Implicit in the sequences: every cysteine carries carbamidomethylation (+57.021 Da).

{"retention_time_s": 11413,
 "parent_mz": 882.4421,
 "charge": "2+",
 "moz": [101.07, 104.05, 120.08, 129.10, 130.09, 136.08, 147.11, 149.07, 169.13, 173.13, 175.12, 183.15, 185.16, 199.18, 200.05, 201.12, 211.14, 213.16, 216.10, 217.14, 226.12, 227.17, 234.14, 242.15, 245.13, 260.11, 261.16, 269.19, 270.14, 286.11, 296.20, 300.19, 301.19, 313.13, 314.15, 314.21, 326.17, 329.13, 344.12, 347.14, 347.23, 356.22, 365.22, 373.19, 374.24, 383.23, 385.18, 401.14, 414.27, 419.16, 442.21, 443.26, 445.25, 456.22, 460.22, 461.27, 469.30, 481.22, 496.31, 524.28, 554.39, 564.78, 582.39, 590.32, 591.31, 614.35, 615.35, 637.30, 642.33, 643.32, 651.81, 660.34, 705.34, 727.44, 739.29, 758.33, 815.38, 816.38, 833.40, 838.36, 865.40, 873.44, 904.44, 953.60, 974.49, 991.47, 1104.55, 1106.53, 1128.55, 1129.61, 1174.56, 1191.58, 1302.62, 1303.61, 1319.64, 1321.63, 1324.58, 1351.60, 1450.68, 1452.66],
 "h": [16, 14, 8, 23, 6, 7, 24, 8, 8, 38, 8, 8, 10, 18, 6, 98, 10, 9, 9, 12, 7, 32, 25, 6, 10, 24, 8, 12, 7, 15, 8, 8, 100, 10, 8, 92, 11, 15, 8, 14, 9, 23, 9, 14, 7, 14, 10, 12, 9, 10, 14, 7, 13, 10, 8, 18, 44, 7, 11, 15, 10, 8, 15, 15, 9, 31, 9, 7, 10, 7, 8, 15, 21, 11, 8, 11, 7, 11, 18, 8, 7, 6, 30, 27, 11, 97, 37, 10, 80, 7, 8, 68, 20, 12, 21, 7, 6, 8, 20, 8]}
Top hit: SLIMQSISAQDENLSK [0.99]
Chemical formula: C73H126N20O28S; Precursor mass error: -4.2 ppm; Share of listed intensity explained: 55%; Protein: N-alpha-acetyltransferase 25, NatB auxiliary subunit (NAA25, Q14CX7); Position in protein: 155-170; Species: Homo sapiens; Measured neutral mass: 1762.870 Da; Order not fixed by the main ion series: S1-L2
Peak assignments: 101.07 -> imm Q | 104.05 -> imm M | 129.10 -> y1-H2O | 130.09 -> y1-NH3 | 147.11 -> y1 | 173.13 -> a2 | 199.18 -> int. LI-CO | 201.12 -> b2 | 216.10 -> int. QS | 217.14 -> int. IM-CO | 227.17 -> int. LI | 234.14 -> y2 | 245.13 -> int. IM | 260.11 -> int. MQ | 296.20 -> b3-H2O | 314.21 -> b3 | 329.13 -> int. MQS-H2O | 347.14 -> int. MQS | 347.23 -> y3 | 373.19 -> int. IMQ | 443.26 -> y4-H2O | 445.25 -> b4 | 460.22 -> int. IMQS | 461.27 -> y4 | 590.32 -> y5 | 642.33 -> b6-H2O | 651.81 -> y12-NH3^2+ | 660.34 -> b6 | 705.34 -> y6 | 815.38 -> y7-H2O | 816.38 -> y7-NH3 | 833.40 -> y7 | 873.44 -> precursor-H2O^2+ | 904.44 -> y8 | 991.47 -> y9 | 1104.55 -> y10 | 1191.58 -> y11 | 1302.62 -> y12-NH3 | 1303.61 -> b12 | 1319.64 -> y12 | 1450.68 -> y13

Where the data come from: The sample was taken from Homo sapiens. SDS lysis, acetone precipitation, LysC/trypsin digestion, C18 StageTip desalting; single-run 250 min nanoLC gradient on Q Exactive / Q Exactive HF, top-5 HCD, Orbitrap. Conditions of this sample: material: cell line; strain: PEO4. Acquired with HCD fragmentation.